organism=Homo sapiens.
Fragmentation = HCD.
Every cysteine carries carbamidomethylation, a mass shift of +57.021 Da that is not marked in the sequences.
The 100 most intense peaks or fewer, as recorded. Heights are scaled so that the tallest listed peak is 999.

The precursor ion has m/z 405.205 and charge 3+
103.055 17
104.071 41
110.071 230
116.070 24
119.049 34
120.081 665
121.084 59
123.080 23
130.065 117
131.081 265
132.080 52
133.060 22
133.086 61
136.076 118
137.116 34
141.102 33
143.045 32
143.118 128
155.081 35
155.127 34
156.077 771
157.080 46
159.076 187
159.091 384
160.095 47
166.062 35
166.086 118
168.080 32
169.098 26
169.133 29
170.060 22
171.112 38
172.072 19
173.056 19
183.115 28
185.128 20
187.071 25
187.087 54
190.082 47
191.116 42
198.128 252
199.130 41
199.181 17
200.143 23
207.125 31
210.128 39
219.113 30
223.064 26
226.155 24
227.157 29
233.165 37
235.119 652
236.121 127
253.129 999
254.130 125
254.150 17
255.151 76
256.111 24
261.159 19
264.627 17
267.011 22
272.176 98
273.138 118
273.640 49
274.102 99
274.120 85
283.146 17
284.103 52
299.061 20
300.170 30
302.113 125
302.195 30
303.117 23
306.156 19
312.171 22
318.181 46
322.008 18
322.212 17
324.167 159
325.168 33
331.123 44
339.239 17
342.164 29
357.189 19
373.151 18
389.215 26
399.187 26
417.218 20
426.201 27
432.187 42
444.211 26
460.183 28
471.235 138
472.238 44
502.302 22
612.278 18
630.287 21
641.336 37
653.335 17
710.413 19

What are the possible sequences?
SADWLGLFAPH
P(correct): 99%

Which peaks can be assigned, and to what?
m/z 156.077: y1
m/z 253.129: y2
m/z 324.167: y3
m/z 471.235: y4
m/z 641.336: y6
m/z 159.076: b2
m/z 274.102: b3
m/z 460.183: b4
m/z 630.287: b6
m/z 235.119: y2-18
m/z 306.156: y3-18
m/z 612.278: b6-18
m/z 131.081: a2
m/z 432.187: a4
m/z 141.102: internal AP-28
m/z 143.118: internal LG-28
m/z 169.098: internal AP
m/z 171.112: internal LG
m/z 187.071: internal AD
m/z 191.116: internal FA-28
m/z 219.113: internal FA
m/z 233.165: internal LF-28
m/z 261.159: internal LF
m/z 272.176: internal WL-28
m/z 274.120: internal DW-28
m/z 300.170: internal WL
m/z 302.113: internal DW
m/z 318.181: internal GLF
m/z 357.189: internal WLG
m/z 373.151: internal ADW
m/z 389.215: internal GLFA
m/z 110.071: imm(H)
m/z 120.081: imm(F)
m/z 159.091: imm(W)
m/z 121.084: imm(F) iso1
m/z 157.080: y1 iso1
m/z 160.095: imm(W) iso1
m/z 236.121: y2-18 iso1
m/z 254.130: y2 iso1
m/z 303.117: internal DW iso1
m/z 325.168: y3 iso1
m/z 472.238: y4 iso1

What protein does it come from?
Acyl-coenzyme A diphosphatase NUDT19 (NUDT19, A8MXV4), residues 73 to 83.

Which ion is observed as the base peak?
The identity of the m/z 253.129 peak is y2: the last 2 residues (PH), charge 1+.

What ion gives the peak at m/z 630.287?
The signal at m/z 630.287 is annotated b6: the first 6 residues (SADWLG), charge 1+.

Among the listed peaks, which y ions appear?
y1, y2, y3, y4 and y6.